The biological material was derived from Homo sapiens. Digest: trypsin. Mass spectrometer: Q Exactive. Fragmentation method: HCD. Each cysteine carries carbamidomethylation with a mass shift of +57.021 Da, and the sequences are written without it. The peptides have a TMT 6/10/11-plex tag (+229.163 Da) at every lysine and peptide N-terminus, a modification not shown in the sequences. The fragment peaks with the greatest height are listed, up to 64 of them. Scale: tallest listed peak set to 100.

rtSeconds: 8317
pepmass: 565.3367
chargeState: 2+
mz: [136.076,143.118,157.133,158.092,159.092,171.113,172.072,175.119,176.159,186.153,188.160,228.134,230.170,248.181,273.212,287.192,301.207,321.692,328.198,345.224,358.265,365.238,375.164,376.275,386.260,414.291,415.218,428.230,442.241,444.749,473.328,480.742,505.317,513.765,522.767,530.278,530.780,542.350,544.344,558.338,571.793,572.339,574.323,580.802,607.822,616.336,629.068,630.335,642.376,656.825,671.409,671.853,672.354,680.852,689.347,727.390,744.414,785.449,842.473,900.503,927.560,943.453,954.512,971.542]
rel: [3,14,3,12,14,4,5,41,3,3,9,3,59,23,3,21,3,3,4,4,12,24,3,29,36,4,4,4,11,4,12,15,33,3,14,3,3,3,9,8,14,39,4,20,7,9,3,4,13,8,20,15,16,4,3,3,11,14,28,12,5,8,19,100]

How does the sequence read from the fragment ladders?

Precursor m/z 565.3367 at 2+ works out to 1128.659 Da neutral mass.

y ladder, starting at 19.018 for water plus a proton, read from the C-terminus:
y1 175.119: +156.101 = R
y3 345.224: +170.105 = a gap that fits A + V, or G + L/I (order open)
y5 558.338: +213.114 = a gap that fits G + R, or N + V (order open)
y6 744.414: +186.076 = W
Delta (MH+ - last y): 385.25 = a gap that fits R, or G + V, after taking off the terminal +229.16 (order open)

b series, read from the N-terminus, starting from a proton (1.007):
b1 287.192: +286.185 = G with the terminal +229.16
b2 386.260: +99.068 = V
b3 572.339: +186.079 = W
b4 671.409: +99.070 = V
b5 785.449: +114.040 = N
b6 842.473: +57.024 = G
Subtract the last b ion from the whole peptide (MH+, less water): 269.18 = a gap that fits L/I + R (order open)

The complement of y 175.119 lies 113.08 from b 842.473: L/I

The matching sequence is GVWVNGLR, which has a calculated mass of 1128.661 Da. These steps cannot tell L from I.

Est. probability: 99%
Fragment matches: tag ion = 230.17, y1+ = 175.12, b3+ = 572.34, b2+ = 386.26, b6+ = 842.47, b1+ = 287.19, b4+ = 671.41, imm(W) = 159.09, b5+ = 785.45, y1-NH3+ = 158.09, a2+ = 358.27, y4-NH3+ = 442.24, y6+ = 744.41, a3+ = 544.34, y5+ = 558.34, y3+ = 345.22, y3-NH3+ = 328.20, y6-NH3+ = 727.39